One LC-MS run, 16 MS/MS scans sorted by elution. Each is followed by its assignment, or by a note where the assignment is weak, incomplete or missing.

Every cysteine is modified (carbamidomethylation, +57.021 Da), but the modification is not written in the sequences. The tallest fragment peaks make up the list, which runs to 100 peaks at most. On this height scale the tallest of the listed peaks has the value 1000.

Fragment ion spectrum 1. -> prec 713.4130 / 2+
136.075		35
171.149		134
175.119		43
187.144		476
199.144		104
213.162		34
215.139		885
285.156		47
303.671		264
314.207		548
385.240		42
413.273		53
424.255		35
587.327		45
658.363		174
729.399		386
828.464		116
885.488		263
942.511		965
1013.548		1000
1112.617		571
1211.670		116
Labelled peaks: no ion series assigned
Peptide call: not identified

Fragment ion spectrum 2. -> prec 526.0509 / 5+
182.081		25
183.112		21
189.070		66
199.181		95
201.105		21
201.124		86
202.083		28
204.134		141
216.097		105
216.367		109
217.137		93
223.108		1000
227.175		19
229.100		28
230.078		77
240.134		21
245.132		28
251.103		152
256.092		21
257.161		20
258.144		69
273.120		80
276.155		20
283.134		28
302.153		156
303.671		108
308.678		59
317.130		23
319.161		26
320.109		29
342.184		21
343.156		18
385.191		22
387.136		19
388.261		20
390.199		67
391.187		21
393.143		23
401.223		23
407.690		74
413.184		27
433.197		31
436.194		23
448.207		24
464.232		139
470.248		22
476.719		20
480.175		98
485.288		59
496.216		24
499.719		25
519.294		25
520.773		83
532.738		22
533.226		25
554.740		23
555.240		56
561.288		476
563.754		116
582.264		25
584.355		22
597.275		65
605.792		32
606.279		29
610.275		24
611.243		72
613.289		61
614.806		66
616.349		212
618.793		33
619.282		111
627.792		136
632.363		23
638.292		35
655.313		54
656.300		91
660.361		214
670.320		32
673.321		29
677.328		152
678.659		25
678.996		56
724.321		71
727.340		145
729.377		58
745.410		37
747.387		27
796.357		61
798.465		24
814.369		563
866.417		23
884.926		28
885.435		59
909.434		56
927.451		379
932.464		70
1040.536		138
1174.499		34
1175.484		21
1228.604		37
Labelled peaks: no ion series assigned
Peptide call: unknown
Several fragments fit a peptide of similar m/z: KMMGLVSQGMILSAEHADGK [z=4] - y(2) = 204.134; y(3) = 319.161; y(4) = 390.199; b(4) = 448.207; b(5) = 561.288; y(6) = 656.300; b(6) = 660.361; y(7) = 727.340; b(7) = 747.387; y(8) = 814.369; y(9) = 927.451; b(9) = 932.464; y(10) = 1040.536; y(12) = 1228.604

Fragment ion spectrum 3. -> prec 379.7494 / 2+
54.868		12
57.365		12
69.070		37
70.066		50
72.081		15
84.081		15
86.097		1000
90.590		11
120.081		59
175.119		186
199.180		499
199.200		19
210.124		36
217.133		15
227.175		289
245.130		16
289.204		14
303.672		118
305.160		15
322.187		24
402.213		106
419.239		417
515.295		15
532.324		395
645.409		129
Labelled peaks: no ion series assigned
Peptide call: unassigned

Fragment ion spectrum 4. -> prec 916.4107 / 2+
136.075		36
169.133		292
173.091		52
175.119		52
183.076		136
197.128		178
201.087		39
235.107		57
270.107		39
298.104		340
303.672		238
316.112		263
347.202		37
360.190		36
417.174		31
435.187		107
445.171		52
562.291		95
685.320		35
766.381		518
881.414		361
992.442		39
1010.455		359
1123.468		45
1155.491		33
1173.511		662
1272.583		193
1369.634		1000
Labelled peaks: no ion series assigned
Peptide call: unknown

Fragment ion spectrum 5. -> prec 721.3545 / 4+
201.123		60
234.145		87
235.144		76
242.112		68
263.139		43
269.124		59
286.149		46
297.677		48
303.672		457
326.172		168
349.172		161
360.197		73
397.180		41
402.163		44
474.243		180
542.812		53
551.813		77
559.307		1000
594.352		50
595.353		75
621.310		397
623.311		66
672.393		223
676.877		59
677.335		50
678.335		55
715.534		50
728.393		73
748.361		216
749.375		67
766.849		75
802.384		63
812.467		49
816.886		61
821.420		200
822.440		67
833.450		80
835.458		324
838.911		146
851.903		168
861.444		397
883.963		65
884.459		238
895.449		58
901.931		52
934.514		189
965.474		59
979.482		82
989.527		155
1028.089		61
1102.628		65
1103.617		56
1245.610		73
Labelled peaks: no ion series assigned
Peptide call: unidentified

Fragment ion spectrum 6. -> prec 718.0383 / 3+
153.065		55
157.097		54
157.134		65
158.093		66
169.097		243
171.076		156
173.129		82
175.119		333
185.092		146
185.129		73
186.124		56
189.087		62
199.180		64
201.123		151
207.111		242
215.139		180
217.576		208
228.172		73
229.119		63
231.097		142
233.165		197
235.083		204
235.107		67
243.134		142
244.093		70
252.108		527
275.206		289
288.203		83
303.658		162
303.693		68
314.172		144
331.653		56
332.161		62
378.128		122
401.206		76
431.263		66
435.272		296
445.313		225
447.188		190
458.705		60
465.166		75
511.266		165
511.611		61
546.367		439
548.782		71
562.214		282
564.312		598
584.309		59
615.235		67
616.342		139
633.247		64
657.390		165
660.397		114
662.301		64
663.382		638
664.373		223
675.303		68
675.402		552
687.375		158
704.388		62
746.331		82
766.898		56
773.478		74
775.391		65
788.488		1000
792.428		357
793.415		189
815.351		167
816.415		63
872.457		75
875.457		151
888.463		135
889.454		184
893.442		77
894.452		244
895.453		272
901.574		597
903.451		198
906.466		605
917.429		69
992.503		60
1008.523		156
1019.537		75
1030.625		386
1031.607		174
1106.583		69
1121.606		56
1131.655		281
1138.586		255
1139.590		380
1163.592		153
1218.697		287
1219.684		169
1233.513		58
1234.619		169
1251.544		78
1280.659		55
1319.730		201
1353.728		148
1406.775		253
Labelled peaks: no ion series assigned
Peptide call: unknown

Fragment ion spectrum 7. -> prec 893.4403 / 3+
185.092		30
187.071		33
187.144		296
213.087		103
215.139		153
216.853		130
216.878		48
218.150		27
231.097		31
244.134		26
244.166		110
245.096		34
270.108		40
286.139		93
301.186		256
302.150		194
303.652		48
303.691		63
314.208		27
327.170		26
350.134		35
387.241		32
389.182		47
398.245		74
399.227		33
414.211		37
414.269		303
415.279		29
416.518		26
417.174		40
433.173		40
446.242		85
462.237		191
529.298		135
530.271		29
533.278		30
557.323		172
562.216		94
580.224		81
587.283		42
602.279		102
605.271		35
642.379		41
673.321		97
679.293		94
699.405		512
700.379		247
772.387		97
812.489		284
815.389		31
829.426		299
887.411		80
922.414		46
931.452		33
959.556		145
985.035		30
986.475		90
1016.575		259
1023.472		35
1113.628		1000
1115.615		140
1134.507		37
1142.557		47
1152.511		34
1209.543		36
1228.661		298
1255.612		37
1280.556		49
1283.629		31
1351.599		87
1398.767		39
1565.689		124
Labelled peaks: no ion series assigned
Peptide call: unidentified

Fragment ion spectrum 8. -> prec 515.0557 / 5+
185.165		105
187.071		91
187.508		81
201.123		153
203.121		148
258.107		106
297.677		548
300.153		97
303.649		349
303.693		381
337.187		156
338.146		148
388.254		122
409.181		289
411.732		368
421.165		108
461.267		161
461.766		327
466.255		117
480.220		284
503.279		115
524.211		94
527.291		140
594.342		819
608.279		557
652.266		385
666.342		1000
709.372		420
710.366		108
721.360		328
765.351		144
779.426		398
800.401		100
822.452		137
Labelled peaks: no ion series assigned
Peptide call: not identified

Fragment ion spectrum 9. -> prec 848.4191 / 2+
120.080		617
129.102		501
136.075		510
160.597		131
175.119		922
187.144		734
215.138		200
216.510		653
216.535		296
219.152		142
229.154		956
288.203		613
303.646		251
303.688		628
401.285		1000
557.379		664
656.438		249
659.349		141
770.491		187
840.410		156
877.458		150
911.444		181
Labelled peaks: immonium F = 120.080; y(1) = 175.119; b(6) = 659.349
Peptide call: KSKEADFWAGQSWR
Posterior probability: 45%
Lower-ranked matches: something else (55%)

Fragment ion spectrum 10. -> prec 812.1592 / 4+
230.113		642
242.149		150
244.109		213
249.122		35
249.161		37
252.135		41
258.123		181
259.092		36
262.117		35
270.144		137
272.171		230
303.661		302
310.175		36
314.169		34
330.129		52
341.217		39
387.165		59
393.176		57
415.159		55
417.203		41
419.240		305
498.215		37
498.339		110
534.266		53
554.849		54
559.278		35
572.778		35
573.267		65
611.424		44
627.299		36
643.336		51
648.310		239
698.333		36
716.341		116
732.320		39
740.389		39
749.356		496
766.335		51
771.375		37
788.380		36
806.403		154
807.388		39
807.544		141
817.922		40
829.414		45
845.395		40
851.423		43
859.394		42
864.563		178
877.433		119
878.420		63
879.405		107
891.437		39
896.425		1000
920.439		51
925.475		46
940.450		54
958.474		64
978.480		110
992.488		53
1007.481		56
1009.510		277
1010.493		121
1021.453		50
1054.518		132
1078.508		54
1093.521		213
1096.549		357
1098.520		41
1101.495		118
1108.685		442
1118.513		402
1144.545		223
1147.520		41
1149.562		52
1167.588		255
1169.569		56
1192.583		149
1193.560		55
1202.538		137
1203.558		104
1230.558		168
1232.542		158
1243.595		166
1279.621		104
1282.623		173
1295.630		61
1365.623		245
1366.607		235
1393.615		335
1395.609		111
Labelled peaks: no ion series assigned
Peptide call: unidentified
Several fragments fit a peptide of similar m/z: VTSVEEAIEISNKSEYGLQASIFTNDFPR [z=4] - y(2) = 272.171; y(3) = 419.240; y(4) = 534.266; y(5) = 648.310; y(6) = 749.356; y(7) = 896.425; b(9) = 958.474; y(8) = 1009.510; y(9) = 1096.549; y(11) = 1295.630

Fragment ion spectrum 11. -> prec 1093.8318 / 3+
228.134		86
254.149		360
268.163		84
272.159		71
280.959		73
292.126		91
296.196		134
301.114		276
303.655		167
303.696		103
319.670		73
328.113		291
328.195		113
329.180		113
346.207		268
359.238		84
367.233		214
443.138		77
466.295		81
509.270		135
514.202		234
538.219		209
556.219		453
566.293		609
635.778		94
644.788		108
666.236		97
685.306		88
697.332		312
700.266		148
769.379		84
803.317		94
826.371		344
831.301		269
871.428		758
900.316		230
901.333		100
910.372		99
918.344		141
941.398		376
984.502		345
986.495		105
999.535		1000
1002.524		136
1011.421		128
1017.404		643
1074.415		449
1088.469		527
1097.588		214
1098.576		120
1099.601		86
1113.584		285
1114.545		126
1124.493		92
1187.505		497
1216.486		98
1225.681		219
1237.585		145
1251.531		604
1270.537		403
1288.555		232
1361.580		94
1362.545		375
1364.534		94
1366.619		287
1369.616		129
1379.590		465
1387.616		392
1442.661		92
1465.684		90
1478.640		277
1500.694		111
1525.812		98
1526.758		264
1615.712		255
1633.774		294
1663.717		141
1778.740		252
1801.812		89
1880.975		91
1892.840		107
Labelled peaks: no ion series assigned
Peptide call: no peptide assigned

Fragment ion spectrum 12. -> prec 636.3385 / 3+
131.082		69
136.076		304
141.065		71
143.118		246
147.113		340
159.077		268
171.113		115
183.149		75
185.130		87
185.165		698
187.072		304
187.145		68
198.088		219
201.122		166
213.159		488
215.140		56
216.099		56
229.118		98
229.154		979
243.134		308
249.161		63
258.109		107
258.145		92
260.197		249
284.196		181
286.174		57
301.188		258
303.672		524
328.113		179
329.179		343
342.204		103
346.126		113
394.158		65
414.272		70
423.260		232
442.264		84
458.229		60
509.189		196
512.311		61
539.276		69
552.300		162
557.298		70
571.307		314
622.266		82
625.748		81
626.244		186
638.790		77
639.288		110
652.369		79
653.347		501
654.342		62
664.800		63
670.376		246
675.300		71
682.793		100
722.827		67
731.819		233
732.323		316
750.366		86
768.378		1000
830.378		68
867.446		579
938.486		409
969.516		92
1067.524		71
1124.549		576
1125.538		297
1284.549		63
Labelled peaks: no ion series assigned
Peptide call: unidentified

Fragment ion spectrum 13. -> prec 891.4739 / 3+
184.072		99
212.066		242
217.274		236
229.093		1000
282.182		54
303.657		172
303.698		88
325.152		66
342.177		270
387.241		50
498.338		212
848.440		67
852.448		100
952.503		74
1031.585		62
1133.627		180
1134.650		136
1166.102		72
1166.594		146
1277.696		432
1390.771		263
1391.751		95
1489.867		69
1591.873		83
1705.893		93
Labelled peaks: no ion series assigned
Peptide call: none found

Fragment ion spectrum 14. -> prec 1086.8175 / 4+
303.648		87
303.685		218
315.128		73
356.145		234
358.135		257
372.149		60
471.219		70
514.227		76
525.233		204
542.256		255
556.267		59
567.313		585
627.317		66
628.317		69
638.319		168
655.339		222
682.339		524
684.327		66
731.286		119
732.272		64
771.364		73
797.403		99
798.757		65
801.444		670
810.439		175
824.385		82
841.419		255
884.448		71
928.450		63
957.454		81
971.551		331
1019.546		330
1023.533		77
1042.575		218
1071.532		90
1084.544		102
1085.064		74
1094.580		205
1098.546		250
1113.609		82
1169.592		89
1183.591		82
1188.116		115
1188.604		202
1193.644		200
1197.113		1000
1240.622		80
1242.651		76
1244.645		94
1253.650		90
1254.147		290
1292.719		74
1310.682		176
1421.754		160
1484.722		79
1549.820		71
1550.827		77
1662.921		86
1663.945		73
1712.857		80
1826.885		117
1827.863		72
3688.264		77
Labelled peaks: no ion series assigned
Peptide call: unknown

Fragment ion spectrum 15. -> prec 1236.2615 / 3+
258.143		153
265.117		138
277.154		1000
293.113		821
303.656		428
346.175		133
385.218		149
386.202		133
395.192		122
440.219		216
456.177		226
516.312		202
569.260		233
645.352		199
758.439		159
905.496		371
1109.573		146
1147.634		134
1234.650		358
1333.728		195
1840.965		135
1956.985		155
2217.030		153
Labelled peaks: no ion series assigned
Peptide call: not identified
Several fragments fit a peptide of similar m/z: YIYEYSLDQEADFLDSYEKVSELFLELQQK [z=3] - b(2) = 277.154; b(3) = 440.219; y(4) = 516.312; b(4) = 569.260; y(6) = 758.439; y(9) = 1147.634; y(11) = 1333.728; y(15) = 1840.965

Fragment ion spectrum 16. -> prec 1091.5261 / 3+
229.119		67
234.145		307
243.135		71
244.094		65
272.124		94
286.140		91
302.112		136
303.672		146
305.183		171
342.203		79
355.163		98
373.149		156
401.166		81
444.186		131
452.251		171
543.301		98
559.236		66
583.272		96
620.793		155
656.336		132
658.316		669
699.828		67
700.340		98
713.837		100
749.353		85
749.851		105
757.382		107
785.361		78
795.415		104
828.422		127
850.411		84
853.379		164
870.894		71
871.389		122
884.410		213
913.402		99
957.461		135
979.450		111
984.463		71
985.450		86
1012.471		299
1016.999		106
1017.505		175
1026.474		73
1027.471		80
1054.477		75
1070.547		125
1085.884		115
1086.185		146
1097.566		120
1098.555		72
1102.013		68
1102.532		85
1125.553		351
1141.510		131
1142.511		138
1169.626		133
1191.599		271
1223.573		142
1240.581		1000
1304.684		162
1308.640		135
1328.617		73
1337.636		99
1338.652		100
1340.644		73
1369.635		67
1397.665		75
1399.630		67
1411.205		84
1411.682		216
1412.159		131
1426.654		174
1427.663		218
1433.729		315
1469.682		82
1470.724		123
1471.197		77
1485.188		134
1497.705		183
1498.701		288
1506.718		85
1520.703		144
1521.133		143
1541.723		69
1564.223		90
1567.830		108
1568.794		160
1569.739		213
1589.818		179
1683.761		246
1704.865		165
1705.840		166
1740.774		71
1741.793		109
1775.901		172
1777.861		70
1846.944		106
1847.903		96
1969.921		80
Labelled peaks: no ion series assigned
Peptide call: unidentified

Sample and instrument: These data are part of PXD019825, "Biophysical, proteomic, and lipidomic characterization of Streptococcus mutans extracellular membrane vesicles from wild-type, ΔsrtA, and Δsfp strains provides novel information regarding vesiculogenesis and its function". Species: Streptococcus mutans serotype C. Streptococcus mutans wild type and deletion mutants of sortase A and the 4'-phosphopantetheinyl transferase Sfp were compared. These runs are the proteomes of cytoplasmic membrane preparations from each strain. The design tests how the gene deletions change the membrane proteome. Experimental condition: material: cytoplasmic membrane; medium: Terleckyj defined medium; genotype: wild type. The protein sample was treated with trypsin for digestion. Mass spectrometer used: Q Exactive HF.